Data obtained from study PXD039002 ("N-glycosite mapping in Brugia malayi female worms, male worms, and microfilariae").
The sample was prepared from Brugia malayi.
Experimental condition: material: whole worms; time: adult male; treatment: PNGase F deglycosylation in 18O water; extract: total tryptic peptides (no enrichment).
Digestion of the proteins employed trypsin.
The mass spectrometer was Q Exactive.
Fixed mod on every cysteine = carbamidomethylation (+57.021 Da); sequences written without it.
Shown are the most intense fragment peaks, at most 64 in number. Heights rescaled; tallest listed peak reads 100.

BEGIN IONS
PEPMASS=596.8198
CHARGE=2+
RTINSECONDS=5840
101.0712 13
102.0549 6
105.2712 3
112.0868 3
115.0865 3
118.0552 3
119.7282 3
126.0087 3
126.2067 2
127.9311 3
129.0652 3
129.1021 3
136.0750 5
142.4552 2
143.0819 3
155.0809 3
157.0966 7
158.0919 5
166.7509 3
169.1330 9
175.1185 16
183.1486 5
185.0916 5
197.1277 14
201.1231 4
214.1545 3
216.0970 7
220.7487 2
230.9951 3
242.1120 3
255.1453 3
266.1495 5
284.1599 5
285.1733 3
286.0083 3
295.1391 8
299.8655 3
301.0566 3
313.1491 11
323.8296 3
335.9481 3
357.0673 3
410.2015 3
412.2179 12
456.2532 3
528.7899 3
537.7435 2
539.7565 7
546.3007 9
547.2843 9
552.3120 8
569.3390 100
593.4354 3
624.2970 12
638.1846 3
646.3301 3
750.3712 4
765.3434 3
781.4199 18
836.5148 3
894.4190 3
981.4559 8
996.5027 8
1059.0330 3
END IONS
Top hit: VPSQPDPPTVR [confident, 99%]
Calculated mass: 1191.6248 Da | Mass error: +0.2 ppm | Cleavages seen: 6 of 10 | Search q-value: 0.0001 | Protein: non-specific serine/threonine protein kinase (bma-unc-22, A0A0K0JSP5) | Location: 4936-4946 | Order taken from the database: P5-D6, P7-V10
What each peak is: 101.07 is imm Q | 112.09 is imm R-17 | 157.10 is internal-PS-28 | 158.09 is y1-17 | 169.13 is a2 | 175.12 is y1 | 185.09 is internal-PS | 197.13 is b2 | 201.12 is internal-TV | 216.10 is internal-SQ | 266.15 is b3-18 | 284.16 is b3 | 285.17 is y5(2+) | 295.14 is internal-PSQ-18 | 313.15 is internal-PSQ | 410.20 is internal-PSQP | 412.22 is b4 | 547.28 is y10(2+) | 552.31 is y5-17 | 569.34 is y5 | 624.30 is b6 | 781.42 is y7 | 996.50 is y9